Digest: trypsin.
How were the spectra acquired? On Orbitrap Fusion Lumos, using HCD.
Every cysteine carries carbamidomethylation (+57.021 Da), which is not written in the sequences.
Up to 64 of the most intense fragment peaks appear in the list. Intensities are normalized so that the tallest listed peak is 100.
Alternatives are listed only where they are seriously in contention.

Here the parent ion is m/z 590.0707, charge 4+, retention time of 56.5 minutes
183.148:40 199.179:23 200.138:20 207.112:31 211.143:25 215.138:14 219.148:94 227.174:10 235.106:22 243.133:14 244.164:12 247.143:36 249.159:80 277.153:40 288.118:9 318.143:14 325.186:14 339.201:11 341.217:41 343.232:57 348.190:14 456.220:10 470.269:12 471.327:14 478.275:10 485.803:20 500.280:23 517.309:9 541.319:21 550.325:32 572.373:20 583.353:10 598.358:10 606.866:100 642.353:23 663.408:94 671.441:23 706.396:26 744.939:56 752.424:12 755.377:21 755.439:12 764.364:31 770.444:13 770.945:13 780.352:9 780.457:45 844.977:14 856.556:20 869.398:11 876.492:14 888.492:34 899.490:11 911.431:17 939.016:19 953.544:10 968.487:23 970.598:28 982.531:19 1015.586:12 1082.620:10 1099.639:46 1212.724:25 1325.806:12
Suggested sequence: FVFSTSEAYLIENGKVTKPVK [99%]
Elemental formula: C110H173N25O32
Calculated mass: 2356.2678 Da
Error: -6.0 ppm
Cleavages seen: 16 of 20
Precursor neutral mass: 2356.254 Da
Peak identities:
183.148 40 n/a
199.179 23 int LI-CO
200.138 20 n/a
207.112 31 int FS-CO
211.143 25 n/a
215.138 14 int IE-CO
219.148 94 a2
227.174 10 int LI
235.106 22 int FS
243.133 14 int IE
244.164 12 n/a
247.143 36 b2
249.159 80 int YL-CO
277.153 40 int YL
288.118 9 int SEA
318.143 14 n/a
325.186 14 n/a
339.201 11 n/a
341.217 41 n/a
343.232 57 y3
348.190 14 int AYL
456.220 10 n/a
470.269 12 n/a
471.327 14 y4
478.275 10 n/a
485.803 20 y9++
500.280 23 n/a
517.309 9 n/a
541.319 21 y10-H2O++
550.325 32 y10++
572.373 20 y5
583.353 10 n/a
598.358 10 y11-NH3++
606.866 100 y11++
642.353 23 n/a
663.408 94 y12++
671.441 23 y6
706.396 26 n/a
744.939 56 y13++
752.424 12 n/a
755.377 21 n/a
755.439 12 n/a
764.364 31 n/a
770.444 13 n/a
770.945 13 n/a
780.352 9 b7-H2O
780.457 45 y14++
844.977 14 y15++
856.556 20 y8
869.398 11 b8
876.492 14 n/a
888.492 34 y16++
899.490 11 n/a
911.431 17 n/a
939.016 19 y17++
953.544 10 n/a
968.487 23 n/a
970.598 28 y9
982.531 19 y18++
1015.586 12 n/a
1082.620 10 y10-NH3
1099.639 46 y10
1212.724 25 y11
1325.806 12 y12